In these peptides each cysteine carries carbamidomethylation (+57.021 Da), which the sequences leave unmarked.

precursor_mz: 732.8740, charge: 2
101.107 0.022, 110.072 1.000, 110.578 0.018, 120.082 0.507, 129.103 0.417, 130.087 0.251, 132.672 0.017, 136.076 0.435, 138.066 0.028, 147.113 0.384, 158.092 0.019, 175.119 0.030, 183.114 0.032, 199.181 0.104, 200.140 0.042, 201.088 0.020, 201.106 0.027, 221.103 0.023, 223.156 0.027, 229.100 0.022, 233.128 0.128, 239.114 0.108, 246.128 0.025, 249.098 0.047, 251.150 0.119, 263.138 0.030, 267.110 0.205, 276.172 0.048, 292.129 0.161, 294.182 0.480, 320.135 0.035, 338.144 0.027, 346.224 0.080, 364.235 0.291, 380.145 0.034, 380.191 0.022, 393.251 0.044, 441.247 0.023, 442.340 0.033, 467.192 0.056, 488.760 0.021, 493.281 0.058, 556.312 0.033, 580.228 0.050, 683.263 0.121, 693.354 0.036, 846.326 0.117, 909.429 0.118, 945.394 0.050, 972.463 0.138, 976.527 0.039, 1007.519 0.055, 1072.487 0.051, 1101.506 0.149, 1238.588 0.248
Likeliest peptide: ILHEAETDYVFK (prob. 0.99)
Modifications: none | Elemental formula: C68H101N15O21 | Matched intensity: 84% | Bonds covered: 8 of 11 | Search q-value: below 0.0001 | Order taken from the database: A5-E6, T7-D8
Fragment matches:
101.107 0.022 "K immonium", 110.072 1.000 "H immonium", 110.578 0.018 "n/a", 120.082 0.507 "F immonium", 129.103 0.417 "y1-H2O", 130.087 0.251 "y1-NH3", 132.672 0.017 "n/a", 136.076 0.435 "Y immonium", 138.066 0.028 "n/a", 147.113 0.384 "y1", 158.092 0.019 "n/a", 175.119 0.030 "n/a", 183.114 0.032 "n/a", 199.181 0.104 "a2", 200.140 0.042 "n/a", 201.088 0.020 "internal EA", 201.106 0.027 "n/a", 221.103 0.023 "n/a", 223.156 0.027 "internal LH-CO", 229.100 0.022 "n/a", 233.128 0.128 "n/a", 239.114 0.108 "internal HE-CO", 246.128 0.025 "n/a", 249.098 0.047 "internal HE-H2O", 251.150 0.119 "internal LH", 263.138 0.030 "internal YV", 267.110 0.205 "internal HE", 276.172 0.048 "y2-H2O", 292.129 0.161 "n/a", 294.182 0.480 "y2", 320.135 0.035 "internal HEA-H2O", 338.144 0.027 "internal HEA", 346.224 0.080 "b3-H2O", 364.235 0.291 "b3", 380.145 0.034 "internal TDY", 380.191 0.022 "internal LHE", 393.251 0.044 "y3", 441.247 0.023 "n/a", 442.340 0.033 "n/a", 467.192 0.056 "internal HEAE", 488.760 0.021 "n/a", 493.281 0.058 "b4", 556.312 0.033 "y4", 580.228 0.050 "n/a", 683.263 0.121 "n/a", 693.354 0.036 "b6", 846.326 0.117 "n/a", 909.429 0.118 "b8", 945.394 0.050 "n/a", 972.463 0.138 "y8", 976.527 0.039 "n/a", 1007.519 0.055 "n/a", 1072.487 0.051 "b9", 1101.506 0.149 "y9", 1238.588 0.248 "y10"

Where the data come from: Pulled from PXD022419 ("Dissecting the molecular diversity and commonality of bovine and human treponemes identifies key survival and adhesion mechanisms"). Recorded for this sample: material: cell pellet. Enzyme used for proteolysis: trypsin. For these measurements the instrument was Q Exactive.